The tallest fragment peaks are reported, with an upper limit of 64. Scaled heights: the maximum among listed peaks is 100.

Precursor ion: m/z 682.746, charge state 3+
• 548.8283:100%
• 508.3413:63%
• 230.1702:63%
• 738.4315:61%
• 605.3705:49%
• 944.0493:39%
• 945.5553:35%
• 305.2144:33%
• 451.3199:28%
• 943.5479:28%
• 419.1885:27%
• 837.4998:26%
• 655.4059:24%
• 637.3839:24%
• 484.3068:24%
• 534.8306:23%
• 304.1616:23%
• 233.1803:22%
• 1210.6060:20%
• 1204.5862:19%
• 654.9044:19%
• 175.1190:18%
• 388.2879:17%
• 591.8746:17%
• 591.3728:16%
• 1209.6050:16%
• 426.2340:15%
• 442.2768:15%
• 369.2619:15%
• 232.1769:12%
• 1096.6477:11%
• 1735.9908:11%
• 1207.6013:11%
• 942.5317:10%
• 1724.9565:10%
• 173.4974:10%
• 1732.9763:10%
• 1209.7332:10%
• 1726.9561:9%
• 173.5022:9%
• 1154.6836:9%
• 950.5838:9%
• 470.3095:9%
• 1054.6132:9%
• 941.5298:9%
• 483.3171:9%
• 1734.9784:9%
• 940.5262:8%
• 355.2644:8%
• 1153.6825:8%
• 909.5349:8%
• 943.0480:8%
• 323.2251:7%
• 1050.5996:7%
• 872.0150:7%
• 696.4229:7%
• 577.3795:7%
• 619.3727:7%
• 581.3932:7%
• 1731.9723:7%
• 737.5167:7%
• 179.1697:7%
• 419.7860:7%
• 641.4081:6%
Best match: (tmtpro)-K(tmtpro)TEEIVTEGK(tmtpro)
Match probability: 0.99
Modified residues: a TMTpro tag on the N-terminus, a TMTpro tag on K1 and a TMTpro tag on K10
Calculated monoisotopic mass: 2045.2190 Da
Bonds covered: 9 of 9
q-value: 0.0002
Taxon: Rattus norvegicus
Measured neutral mass: 2045.216 Da
Ion assignments:
cleaved tag: 305.2144
b1^2+: 369.2619
b2^2+: 419.7860
y1: 451.3199
b3^2+: 484.3068
y2: 508.3413
b4^2+: 548.8283
b5^2+: 605.3705
y3-18: 619.3727
y3: 637.3839
b6^2+: 654.9044
b6^2+ isotope: 655.4059
b7-18^2+: 696.4229
b1: 737.5167
y4: 738.4315
y5: 837.4998
y6: 950.5838
b4: 1096.6477
b5: 1209.7332

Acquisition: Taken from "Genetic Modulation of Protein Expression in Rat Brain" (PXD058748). The origin of the sample is Rattus norvegicus. The sample: material: whole brain. Digestion: trypsin. Mass spectrometer Orbitrap Fusion, fragmentation HCD.